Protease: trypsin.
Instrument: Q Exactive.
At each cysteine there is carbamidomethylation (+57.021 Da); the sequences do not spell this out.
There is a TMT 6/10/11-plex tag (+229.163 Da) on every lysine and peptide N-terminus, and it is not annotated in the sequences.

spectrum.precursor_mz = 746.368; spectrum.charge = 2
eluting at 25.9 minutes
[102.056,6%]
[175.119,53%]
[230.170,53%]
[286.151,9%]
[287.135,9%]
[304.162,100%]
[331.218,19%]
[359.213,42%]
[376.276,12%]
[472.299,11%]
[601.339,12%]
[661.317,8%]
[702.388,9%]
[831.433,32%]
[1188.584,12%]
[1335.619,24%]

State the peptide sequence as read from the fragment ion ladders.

Precursor neutral mass is 1490.721 Da (m/z 746.368, charge state 2+).

y fragments, read from the C-terminus, starting with one water and one proton (19.018):
y1 175.119: +156.101 = R
y2 304.162: +129.043 = E
y? 661.317: +357.155 = an unresolved gap
Spacing between the final y ion and MH+: 830.41 = an unresolved gap

We read the b series from the N-terminus, starting from a proton (1.007):
b1 359.213: +358.206 = E with the terminal +229.16
b2 472.299: +113.086 = L/I
b3 601.339: +129.040 = E
b4 702.388: +101.049 = T
b5 831.433: +129.045 = E
b? 1188.584: +357.151 = an unresolved gap
Difference between MH+ less water and the last b ion: 285.13 = a gap consistent with E + R, or V + W

These singly charged ions give only part of the sequence: ELETE<357.151>ER. Any L could be I.

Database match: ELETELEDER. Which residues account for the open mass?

Gap 357.151 -> LED (357.154)
The peptide's calculated mass is 1490.730 Da.

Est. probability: 0.99
Peaks accounted for: 102.056 is Imm-E | 175.119 is y1 | 230.170 is tag ion | 286.151 is y2-H2O | 287.135 is y2-NH3 | 304.162 is y2 | 331.218 is a1 | 359.213 is b1 | 472.299 is b2 | 601.339 is b3 | 661.317 is y5 | 702.388 is b4 | 831.433 is b5 | 1188.584 is b8